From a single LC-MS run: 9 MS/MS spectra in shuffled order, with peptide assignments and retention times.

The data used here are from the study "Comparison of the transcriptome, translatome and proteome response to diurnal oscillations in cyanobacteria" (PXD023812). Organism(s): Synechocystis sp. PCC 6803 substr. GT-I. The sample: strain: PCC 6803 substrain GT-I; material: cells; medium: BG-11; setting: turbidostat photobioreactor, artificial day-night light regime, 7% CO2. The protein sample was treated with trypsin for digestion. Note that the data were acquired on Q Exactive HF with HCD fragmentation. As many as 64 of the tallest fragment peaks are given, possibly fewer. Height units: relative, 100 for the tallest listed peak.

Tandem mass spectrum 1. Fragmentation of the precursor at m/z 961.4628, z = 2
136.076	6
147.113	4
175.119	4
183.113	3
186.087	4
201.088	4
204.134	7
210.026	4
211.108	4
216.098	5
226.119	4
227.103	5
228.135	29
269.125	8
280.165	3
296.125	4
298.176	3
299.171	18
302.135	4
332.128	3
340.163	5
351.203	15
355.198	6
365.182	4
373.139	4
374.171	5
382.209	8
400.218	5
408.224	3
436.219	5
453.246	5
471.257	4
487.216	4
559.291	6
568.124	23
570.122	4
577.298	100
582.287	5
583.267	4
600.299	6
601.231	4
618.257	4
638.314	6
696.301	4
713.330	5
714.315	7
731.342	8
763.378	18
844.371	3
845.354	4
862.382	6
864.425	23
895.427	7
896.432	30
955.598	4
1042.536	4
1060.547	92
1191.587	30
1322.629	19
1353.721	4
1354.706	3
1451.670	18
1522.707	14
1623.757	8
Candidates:
#1 LNATAEMMPVTWPEFGK, 0.99
Peak labels: 147.11 [y_1], 186.09 [internal-NA], 201.09 [internal-AE], 204.13 [y_2], 211.11 [b_2-NH3], 227.10 [internal-PE], 228.14 [b_2], 280.17 [internal-PVT-H2O], 298.18 [internal-PVT], 299.17 [b_3], 302.14 [internal-TAE], 332.13 [internal-AEM], 351.20 [y_3], 374.17 [internal-PEF], 382.21 [b_4-H2O], 400.22 [b_4], 453.25 [b_5-H2O], 471.26 [b_5], 559.29 [y_5-H2O], 577.30 [y_5], 582.29 [b_6-H2O], 583.27 [b_6-NH3], 600.30 [b_6], 713.33 [b_7-H2O], 714.32 [b_7-NH3], 731.34 [b_7], 763.38 [y_6], 844.37 [b_8-H2O], 845.35 [b_8-NH3], 862.38 [b_8], 864.43 [y_7], 1042.54 [y_9-H2O], 1060.55 [y_9], 1191.59 [y_10], 1322.63 [y_11], 1451.67 [y_12], 1522.71 [y_13], 1623.76 [y_14]
Recorded at 58.9 min

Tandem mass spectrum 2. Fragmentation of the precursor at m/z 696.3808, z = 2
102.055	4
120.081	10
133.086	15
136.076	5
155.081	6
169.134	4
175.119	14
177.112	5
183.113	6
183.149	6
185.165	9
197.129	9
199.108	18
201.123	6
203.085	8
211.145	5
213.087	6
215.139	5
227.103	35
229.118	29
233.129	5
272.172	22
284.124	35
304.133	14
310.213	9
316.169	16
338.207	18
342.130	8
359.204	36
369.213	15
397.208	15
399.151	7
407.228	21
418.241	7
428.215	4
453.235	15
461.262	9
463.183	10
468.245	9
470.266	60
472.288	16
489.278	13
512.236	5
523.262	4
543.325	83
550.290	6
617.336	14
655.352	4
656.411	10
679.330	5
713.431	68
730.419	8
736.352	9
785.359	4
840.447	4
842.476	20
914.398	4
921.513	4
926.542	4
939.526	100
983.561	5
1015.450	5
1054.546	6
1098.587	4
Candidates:
#1 [Gln->pyro-Glu]-QLLDPEGIALSPR, 0.99
Peak labels: 102.06 [imm(E)], 175.12 [y_1], 183.11 [internal-LS-H2O], 197.13 [a_2], 199.11 [internal-PE-CO], 201.12 [internal-LS], 213.09 [internal-DP], 227.10 [internal-PE], 229.12 [internal-LD], 272.17 [y_2], 284.12 [internal-PEG], 310.21 [a_3], 338.21 [b_3], 342.13 [internal-DPE], 359.20 [y_3], 369.21 [internal-ALSP], 397.21 [internal-PEGI], 399.15 [internal-DPEG], 453.24 [b_4], 461.26 [y_9-H2O++], 468.25 [internal-PEGIA], 470.27 [y_9++], 472.29 [y_4], 543.33 [y_5], 550.29 [b_5], 656.41 [y_6], 679.33 [b_6], 713.43 [y_7], 736.35 [b_7], 842.48 [y_8], 921.51 [y_9-H2O], 939.53 [y_9], 1054.55 [y_10]
Recorded at 65.6 min

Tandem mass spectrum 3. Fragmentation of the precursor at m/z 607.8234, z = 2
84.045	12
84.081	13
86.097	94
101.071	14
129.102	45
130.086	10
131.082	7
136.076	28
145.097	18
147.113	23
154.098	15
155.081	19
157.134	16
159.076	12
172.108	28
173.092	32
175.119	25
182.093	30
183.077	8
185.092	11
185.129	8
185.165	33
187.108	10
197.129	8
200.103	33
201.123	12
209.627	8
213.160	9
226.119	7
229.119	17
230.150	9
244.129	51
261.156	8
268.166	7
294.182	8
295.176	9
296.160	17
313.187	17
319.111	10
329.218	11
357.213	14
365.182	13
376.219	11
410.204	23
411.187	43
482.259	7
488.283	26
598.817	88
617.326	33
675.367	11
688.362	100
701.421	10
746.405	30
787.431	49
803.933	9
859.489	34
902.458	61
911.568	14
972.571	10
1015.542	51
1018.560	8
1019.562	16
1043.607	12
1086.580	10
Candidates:
#1 QALDVAEALER, 0.99
Peak labels: 84.05 [imm(E-H2O)], 86.10 [imm(L/I)], 101.07 [a_1], 157.13 [internal-AL-CO], 172.11 [a_2], 175.12 [y_1], 182.09 [b_2-H2O], 183.08 [b_2-NH3], 185.13 [internal-AL], 200.10 [b_2], 201.12 [internal-LD-CO], 229.12 [internal-LD], 295.18 [b_3-H2O], 296.16 [b_3-NH3], 313.19 [b_3], 410.20 [b_4-H2O], 411.19 [b_4-NH3], 488.28 [y_4], 598.82 [p-H2O++], 617.33 [y_5], 688.36 [y_6], 787.43 [y_7], 902.46 [y_8], 1015.54 [y_9], 1086.58 [y_10]
Recorded at 43.0 min

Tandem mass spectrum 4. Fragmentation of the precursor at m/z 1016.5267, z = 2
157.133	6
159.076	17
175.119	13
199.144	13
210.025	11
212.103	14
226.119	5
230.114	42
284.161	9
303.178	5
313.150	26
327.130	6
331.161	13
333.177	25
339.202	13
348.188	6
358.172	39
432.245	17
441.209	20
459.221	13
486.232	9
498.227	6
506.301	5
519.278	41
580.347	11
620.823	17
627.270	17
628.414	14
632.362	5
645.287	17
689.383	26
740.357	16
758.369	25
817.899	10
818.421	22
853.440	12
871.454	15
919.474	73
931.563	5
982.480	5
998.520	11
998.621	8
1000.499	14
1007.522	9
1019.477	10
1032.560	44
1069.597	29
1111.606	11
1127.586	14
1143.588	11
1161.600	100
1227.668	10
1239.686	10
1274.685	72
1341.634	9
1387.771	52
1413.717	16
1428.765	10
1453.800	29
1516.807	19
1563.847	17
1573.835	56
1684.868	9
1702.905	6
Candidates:
#1 TGATQGELIEITEGLSVGEK, 0.99
Peak labels: 159.08 [b_2], 212.10 [b_3-H2O], 230.11 [b_3], 313.15 [b_4-H2O], 331.16 [b_4], 333.18 [y_3], 358.17 [internal-GATQ], 432.25 [y_4], 441.21 [b_5-H2O], 459.22 [b_5], 498.23 [b_6-H2O], 519.28 [y_5], 627.27 [b_7-H2O], 632.36 [y_6], 645.29 [b_7], 689.38 [y_7], 740.36 [b_8-H2O], 758.37 [b_8], 818.42 [y_8], 853.44 [b_9-H2O], 871.45 [b_9], 919.47 [y_9], 982.48 [b_10-H2O], 1000.50 [b_10], 1007.52 [p-H2O++], 1032.56 [y_10], 1143.59 [y_11-H2O], 1161.60 [y_11], 1274.69 [y_12], 1387.77 [y_13], 1516.81 [y_14], 1573.84 [y_15], 1684.87 [y_16-NH3]
Recorded at 55.0 min

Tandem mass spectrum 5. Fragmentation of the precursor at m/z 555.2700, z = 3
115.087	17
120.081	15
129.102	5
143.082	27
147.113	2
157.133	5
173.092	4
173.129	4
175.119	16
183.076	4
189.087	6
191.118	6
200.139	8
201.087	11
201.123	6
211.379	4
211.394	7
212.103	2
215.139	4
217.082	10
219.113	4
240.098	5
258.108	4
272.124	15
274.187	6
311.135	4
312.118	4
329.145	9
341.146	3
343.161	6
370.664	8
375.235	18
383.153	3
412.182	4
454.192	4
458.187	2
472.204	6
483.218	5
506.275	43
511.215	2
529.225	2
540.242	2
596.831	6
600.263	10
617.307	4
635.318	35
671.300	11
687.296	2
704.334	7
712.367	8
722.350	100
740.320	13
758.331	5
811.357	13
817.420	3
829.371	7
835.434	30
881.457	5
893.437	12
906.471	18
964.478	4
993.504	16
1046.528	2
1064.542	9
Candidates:
#1 AAEAEQASALSEMTVR, 0.99
Peak labels: 115.09 [a_2], 143.08 [b_2], 173.09 [internal-AE-CO], 173.13 [internal-LS-CO], 175.12 [y_1], 183.08 [internal-AE-H2O], 189.09 [internal-SE-CO], 201.09 [internal-AE], 201.12 [internal-LS], 217.08 [internal-SE], 240.10 [internal-EQ-H2O], 258.11 [internal-EQ], 272.12 [b_3], 274.19 [y_2], 311.14 [internal-AEQ-H2O], 329.15 [internal-AEQ], 343.16 [b_4], 375.24 [y_3], 454.19 [b_5-H2O], 458.19 [internal-EAEQ], 472.20 [b_5], 506.28 [y_4], 600.26 [b_6], 617.31 [y_5-H2O], 635.32 [y_5], 671.30 [b_7], 704.33 [y_6-H2O], 722.35 [y_6], 740.32 [b_8-H2O], 758.33 [b_8], 811.36 [b_9-H2O], 817.42 [y_7-H2O], 829.37 [b_9], 835.43 [y_7], 906.47 [y_8], 993.50 [y_9], 1046.53 [y_10-H2O], 1064.54 [y_10]
Recorded at 38.2 min

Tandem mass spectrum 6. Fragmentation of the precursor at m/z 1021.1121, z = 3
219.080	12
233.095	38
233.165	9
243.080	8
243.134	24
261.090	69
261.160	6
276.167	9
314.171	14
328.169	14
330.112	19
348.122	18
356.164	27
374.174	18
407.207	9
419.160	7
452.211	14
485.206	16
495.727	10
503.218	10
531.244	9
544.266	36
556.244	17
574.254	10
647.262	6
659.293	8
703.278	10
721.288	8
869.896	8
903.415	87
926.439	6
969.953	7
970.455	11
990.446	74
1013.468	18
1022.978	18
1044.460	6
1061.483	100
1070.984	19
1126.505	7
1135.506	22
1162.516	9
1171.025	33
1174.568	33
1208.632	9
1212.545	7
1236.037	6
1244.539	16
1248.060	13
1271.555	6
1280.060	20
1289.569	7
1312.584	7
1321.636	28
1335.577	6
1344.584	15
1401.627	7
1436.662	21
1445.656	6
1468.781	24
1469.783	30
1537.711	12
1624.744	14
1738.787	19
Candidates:
#1 EMIEAM[Oxidation]AEDSSLNSTDFIASPFDHMTR, 0.99
Peak labels: 219.08 [internal-AM[Oxidation]], 233.10 [a_2], 233.17 [internal-FI-CO], 243.08 [b_2-H2O], 243.13 [internal-IE], 261.09 [b_2], 261.16 [internal-FI], 276.17 [y_2], 314.17 [internal-IEA], 330.11 [internal-EAM[Oxidation]-H2O], 348.12 [internal-EAM[Oxidation]], 356.16 [b_3-H2O], 374.17 [b_3], 407.21 [y_3], 419.16 [internal-EAM[Oxidation]A], 452.21 [y_7++], 485.21 [b_4-H2O], 495.73 [y_8++], 503.22 [b_4], 531.24 [y_9++], 544.27 [y_4], 556.24 [b_5-H2O], 574.25 [b_5], 659.29 [y_5], 703.28 [b_6-H2O], 721.29 [b_6], 869.90 [y_15++], 903.42 [y_7], 926.44 [y_16++], 969.95 [y_17++], 970.46 [y_17++ isotope], 990.45 [y_8], 1013.47 [y_18++], 1044.46 [y_9-NH3], 1061.48 [y_9], 1070.98 [y_19++], 1126.51 [y_20-H2O++], 1135.51 [y_20++], 1162.52 [y_21-NH3++], 1171.03 [y_21++], 1174.57 [y_10], 1212.55 [y_22-CH4SO++], 1236.04 [y_22-NH3++], 1244.54 [y_22++], 1248.06 [y_23-CH4SO++], 1271.56 [y_23-NH3++], 1280.06 [y_23++], 1312.58 [y_24-CH4SO++], 1321.64 [y_11], 1335.58 [y_24-H2O++], 1344.58 [y_24++], 1436.66 [y_12], 1537.71 [y_13], 1624.74 [y_14], 1738.79 [y_15]
Recorded at 53.9 min

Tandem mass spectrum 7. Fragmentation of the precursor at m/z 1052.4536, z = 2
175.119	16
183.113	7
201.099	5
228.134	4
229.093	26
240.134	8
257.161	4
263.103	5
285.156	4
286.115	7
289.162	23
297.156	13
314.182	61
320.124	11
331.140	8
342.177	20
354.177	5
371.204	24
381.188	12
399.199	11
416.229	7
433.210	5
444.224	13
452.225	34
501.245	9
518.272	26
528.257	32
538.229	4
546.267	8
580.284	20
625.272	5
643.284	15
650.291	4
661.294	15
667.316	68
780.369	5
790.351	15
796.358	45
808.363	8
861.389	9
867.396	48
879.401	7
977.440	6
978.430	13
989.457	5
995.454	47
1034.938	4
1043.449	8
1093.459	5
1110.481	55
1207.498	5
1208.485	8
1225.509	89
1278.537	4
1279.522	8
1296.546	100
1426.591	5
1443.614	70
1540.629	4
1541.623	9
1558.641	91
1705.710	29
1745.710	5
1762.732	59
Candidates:
#1 GGGGLGFDFADDQAESQYNR, 0.99
Peak labels: 175.12 [y_1], 201.10 [a_4], 228.13 [internal-GGL], 229.09 [b_4], 263.10 [internal-FD], 285.16 [internal-GGGL], 289.16 [y_2], 314.18 [a_5], 320.12 [internal-GFD], 342.18 [b_5], 371.20 [a_6], 381.19 [b_6-H2O], 399.20 [b_6], 433.21 [internal-LGFD], 452.23 [y_3], 518.27 [a_7], 528.26 [b_7-H2O], 546.27 [b_7], 580.28 [y_4], 643.28 [b_8-H2O], 650.29 [y_5-NH3], 661.29 [b_8], 667.32 [y_5], 780.37 [a_9], 790.35 [b_9-H2O], 796.36 [y_6], 808.36 [b_9], 861.39 [b_10-H2O], 867.40 [y_7], 879.40 [b_10], 977.44 [y_8-H2O], 978.43 [y_8-NH3], 995.45 [y_8], 1043.45 [p-H2O++], 1093.46 [y_9-NH3], 1110.48 [y_9], 1207.50 [y_10-H2O], 1208.49 [y_10-NH3], 1225.51 [y_10], 1278.54 [y_11-H2O], 1279.52 [y_11-NH3], 1296.55 [y_11], 1426.59 [y_12-NH3], 1443.61 [y_12], 1540.63 [y_13-H2O], 1541.62 [y_13-NH3], 1558.64 [y_13], 1705.71 [y_14], 1745.71 [y_15-NH3], 1762.73 [y_15]
Recorded at 47.3 min

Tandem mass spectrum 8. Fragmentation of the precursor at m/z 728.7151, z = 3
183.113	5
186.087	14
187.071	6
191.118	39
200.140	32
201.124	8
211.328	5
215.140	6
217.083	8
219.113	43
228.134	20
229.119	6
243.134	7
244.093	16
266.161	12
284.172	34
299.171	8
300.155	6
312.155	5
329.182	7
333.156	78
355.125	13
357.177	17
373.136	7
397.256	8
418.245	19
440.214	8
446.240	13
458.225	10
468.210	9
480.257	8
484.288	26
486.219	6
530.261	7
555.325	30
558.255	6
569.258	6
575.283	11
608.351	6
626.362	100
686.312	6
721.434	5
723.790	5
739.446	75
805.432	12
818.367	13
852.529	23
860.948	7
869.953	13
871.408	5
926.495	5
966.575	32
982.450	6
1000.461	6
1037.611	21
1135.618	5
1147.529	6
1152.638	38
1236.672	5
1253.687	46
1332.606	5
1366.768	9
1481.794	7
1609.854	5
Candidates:
#1 FANLEGADLTDANLIAASLHK, 0.99
Peak labels: 183.11 [internal-SL-H2O], 186.09 [internal-AN], 187.07 [internal-EG], 191.12 [a_2], 200.14 [internal-NL-CO], 201.12 [internal-SL], 215.14 [internal-LT], 217.08 [internal-TD], 219.11 [b_2], 228.13 [internal-NL], 229.12 [internal-DL], 243.13 [internal-LE], 244.09 [internal-GAD], 266.16 [y_2-H2O], 284.17 [y_2], 299.17 [internal-ANL], 300.16 [internal-LEG], 333.16 [b_3], 357.18 [internal-NLE], 373.14 [internal-EGAD], 397.26 [y_3], 418.25 [a_4], 446.24 [b_4], 484.29 [y_4], 555.33 [y_5], 558.26 [b_5-NH3], 575.28 [b_5], 608.35 [y_6-H2O], 626.36 [y_6], 686.31 [b_7-NH3], 721.43 [y_7-H2O], 739.45 [y_7], 805.43 [y_16++], 818.37 [b_8], 852.53 [y_8], 860.95 [y_17-H2O++], 869.95 [y_17++], 926.50 [y_18++], 966.58 [y_9], 1037.61 [y_10], 1135.62 [y_11-NH3], 1147.53 [b_11], 1152.64 [y_11], 1253.69 [y_12], 1332.61 [b_13], 1366.77 [y_13], 1481.79 [y_14], 1609.85 [y_16]
Recorded at 53.6 min

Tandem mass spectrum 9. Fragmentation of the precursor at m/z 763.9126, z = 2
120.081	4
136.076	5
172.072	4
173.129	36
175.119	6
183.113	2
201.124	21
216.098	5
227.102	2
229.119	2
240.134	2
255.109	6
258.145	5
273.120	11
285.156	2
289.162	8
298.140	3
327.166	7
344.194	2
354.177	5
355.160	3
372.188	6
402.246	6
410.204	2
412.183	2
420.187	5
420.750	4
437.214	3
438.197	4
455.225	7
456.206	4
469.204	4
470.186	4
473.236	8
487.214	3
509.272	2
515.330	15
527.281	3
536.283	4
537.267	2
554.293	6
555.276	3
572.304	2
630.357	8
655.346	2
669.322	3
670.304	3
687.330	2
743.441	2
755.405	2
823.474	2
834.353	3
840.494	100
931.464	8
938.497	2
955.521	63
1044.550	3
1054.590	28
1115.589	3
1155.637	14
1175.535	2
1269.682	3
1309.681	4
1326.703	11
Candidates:
#1 SLGNTVDPLDLINR, 0.99
Peak labels: 172.07 [internal-GN], 173.13 [a_2], 175.12 [y_1], 183.11 [b_2-H2O], 201.12 [b_2], 216.10 [internal-NT], 229.12 [internal-LD], 240.13 [b_3-H2O], 255.11 [internal-GNT-H2O], 258.15 [b_3], 273.12 [internal-GNT], 285.16 [internal-LGN], 289.16 [y_2], 344.19 [a_4], 354.18 [b_4-H2O], 355.16 [b_4-NH3], 372.19 [b_4], 402.25 [y_3], 420.75 [y_7++], 455.23 [b_5-H2O], 456.21 [b_5-NH3], 473.24 [b_5], 515.33 [y_4], 554.29 [b_6-H2O], 555.28 [b_6-NH3], 572.30 [b_6], 630.36 [y_5], 655.35 [y_12-NH3++], 669.32 [b_7-H2O], 670.30 [b_7-NH3], 687.33 [b_7], 743.44 [y_6], 755.41 [p-NH3++], 823.47 [y_7-NH3], 840.49 [y_7], 938.50 [y_8-NH3], 955.52 [y_8], 1054.59 [y_9], 1155.64 [y_10], 1269.68 [y_11], 1309.68 [y_12-NH3], 1326.70 [y_12]
Recorded at 56.2 min